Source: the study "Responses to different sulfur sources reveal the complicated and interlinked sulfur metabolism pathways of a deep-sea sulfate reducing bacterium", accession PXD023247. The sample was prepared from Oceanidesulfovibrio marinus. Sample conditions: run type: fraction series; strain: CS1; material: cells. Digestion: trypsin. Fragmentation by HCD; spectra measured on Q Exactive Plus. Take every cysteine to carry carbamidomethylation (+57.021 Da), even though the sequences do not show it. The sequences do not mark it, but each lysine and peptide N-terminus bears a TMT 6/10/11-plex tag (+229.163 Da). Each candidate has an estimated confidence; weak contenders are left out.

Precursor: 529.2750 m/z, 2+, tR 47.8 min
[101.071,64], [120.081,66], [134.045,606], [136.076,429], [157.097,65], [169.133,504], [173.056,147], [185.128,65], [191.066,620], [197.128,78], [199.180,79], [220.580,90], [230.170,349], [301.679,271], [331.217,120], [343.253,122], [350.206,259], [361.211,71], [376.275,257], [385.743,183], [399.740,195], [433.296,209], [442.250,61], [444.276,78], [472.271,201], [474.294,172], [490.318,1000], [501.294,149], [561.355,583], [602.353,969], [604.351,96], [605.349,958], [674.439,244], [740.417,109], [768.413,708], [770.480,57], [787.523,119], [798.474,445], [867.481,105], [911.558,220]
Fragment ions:
134.045 y1
191.066 y2
343.253 b1
490.318 b2
605.349 b3
768.413 b4
867.481 b5
173.056 y2-H2O
740.417 a4
157.097 int VG
120.081 imm F
136.076 imm Y
230.170 tag ion
Sequence: LFDYVGD, 0.99
Modifications: only the fixed ones
Chemical formula: C47[13C]4H73N8[15N]O15
Bond coverage: 6 of 6
Protein match: Pyruvate:ferredoxin oxidoreductase (nifJ, A0ABX6NC80)
Residues: 260-266
Protein's organism: Oceanidesulfovibrio marinus